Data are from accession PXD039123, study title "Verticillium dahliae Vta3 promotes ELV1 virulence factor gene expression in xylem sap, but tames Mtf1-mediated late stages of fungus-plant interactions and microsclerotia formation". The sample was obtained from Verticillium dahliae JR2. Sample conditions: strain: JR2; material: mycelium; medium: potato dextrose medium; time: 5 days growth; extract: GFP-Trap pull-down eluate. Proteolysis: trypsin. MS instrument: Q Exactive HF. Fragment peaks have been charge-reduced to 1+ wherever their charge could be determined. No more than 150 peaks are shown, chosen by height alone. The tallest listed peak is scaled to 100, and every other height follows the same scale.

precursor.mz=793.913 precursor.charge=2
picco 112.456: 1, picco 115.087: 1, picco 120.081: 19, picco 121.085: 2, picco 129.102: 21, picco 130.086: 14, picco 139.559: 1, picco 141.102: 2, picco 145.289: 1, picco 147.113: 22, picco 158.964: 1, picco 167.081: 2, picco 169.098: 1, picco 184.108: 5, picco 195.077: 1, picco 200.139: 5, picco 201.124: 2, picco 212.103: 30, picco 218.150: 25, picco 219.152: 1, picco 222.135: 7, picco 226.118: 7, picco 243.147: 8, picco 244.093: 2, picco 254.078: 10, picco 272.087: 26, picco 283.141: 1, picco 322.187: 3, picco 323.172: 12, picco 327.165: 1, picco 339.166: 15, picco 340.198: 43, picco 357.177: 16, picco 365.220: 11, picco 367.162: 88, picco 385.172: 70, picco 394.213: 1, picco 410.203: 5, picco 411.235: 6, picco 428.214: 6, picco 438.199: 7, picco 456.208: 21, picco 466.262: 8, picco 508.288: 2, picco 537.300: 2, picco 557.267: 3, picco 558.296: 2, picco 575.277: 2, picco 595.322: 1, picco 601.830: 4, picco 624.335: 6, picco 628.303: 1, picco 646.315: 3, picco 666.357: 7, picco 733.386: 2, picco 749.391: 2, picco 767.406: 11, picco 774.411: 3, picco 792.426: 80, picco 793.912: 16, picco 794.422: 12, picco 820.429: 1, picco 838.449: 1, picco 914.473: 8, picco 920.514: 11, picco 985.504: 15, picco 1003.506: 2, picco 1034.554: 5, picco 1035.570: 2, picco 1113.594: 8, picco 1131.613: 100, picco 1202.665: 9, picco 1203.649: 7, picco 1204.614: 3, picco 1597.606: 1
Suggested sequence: SN(-nh3)SIAPNKPASATFAK
Confidence in the match: 70%
Other contenders: none of these - 30%
Peak assignments: 1131.613 -> y11+, 367.162 -> b4-H2O+, 385.172 -> b4+, 340.198 -> PNK internal, 212.103 -> PN internal, 272.087 -> b3+, 218.150 -> y2+, 147.113 -> y1+, 456.208 -> b5+, 129.102 -> y1-H2O+, 120.081 -> imm F, 793.912 -> parent++, 357.177 -> a4+, 130.086 -> y1-NH3+, 365.220 -> y3+, 920.514 -> y9+, 254.078 -> b3-H2O+, 1202.665 -> y12+, 243.147 -> NK internal, 1113.594 -> y11-H2O+, 466.262 -> y4+, 438.199 -> b5-H2O+, 428.214 -> a5+, 624.335 -> y6+, 411.235 -> APNK internal, 1034.554 -> y10+, 200.139 -> y2-H2O+, 184.108 -> PN-CO internal, 601.830 -> y12++, 774.411 -> y8-H2O+, 244.093 -> a3+, 508.288 -> PNKPA internal, 575.277 -> PASATF internal, 537.300 -> y5+, 141.102 -> AP-CO internal, 201.124 -> y2-NH3+, 121.085 -> imm F isotope, 595.322 -> PNKPAS internal, 283.141 -> APN internal, 169.098 -> AP internal, 219.152 -> y2+ isotope, 327.165 -> PASA internal